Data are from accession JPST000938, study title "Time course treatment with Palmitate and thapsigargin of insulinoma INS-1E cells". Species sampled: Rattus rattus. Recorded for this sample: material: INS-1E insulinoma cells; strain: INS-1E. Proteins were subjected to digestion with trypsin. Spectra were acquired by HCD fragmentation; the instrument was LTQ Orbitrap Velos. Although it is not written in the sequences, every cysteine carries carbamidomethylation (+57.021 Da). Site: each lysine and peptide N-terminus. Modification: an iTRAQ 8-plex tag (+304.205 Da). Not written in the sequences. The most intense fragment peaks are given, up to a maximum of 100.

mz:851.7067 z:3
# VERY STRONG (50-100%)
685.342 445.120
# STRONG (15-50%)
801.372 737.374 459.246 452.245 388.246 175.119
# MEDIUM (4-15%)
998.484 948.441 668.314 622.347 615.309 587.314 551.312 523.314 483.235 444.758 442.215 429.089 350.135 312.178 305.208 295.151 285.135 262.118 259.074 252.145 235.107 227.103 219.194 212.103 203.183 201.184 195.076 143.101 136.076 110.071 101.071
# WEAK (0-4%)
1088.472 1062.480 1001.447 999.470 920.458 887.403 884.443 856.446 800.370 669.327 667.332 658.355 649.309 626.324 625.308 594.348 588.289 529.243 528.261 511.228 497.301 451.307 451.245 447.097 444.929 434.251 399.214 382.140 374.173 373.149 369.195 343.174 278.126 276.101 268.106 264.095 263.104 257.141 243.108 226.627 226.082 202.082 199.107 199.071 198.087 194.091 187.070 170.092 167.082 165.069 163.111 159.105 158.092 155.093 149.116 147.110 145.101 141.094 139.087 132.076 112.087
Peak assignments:
175.119	y1 +R
312.178	y2 +H
459.246	y3 +F
588.289	y4 +E
685.342	y5 +P
343.174	y5²⁺
800.370	y6 +D
887.403	y7 +S
1001.447	y8 +N
1088.472	y9 +S
452.245	b1 +M[Oxidation]
615.309	b2 +Y
801.372	b4 +AD
948.441	b5 +F
1062.480	b6 +N
158.092	y1-NH3
295.151	y2-NH3
442.215	y3-NH3
667.332	y5-H2O
551.312	b2-CH4SO
622.347	b3-CH4SO
737.374	b4-CH4SO
884.443	b5-CH4SO
998.484	b6-CH4SO
587.314	a2
658.355	a3
920.458	a5
187.070	internal AD
199.107	internal PE-CO
202.082	internal SN
227.103	internal PE
235.107	internal YA
243.108	internal NQ
257.141	internal FH-CO
262.118	internal FN
263.104	internal DF
276.101	internal QM[Oxidation]
285.135	internal FH
350.135	internal YAD
374.173	internal PEF
511.228	internal PEFH
101.071	imm(Q)
110.071	imm(H)
112.087	imm(R-NH3)
136.076	imm(Y)
305.208	tag ion
Peptide candidates:
#1 M[Oxidation]YADFNQM[Oxidation]QSNSDPEFHR, probability 0.99
PTMs: oxidation on M1 and oxidation on M8; Formula: C101[13C]7H157N30[15N]O37S2; Theoretical neutral mass: 2552.1003 Da; Matched intensity: 61%; Bonds covered: 14 of 17; Protein match: BCLAF1 and THRAP3 family member 3 (Bclaf3, B2GUW9); Residues: 507-524; Measured neutral mass: 2552.098 Da; Order not shown by the fragments: A3-D4, Q7-Q9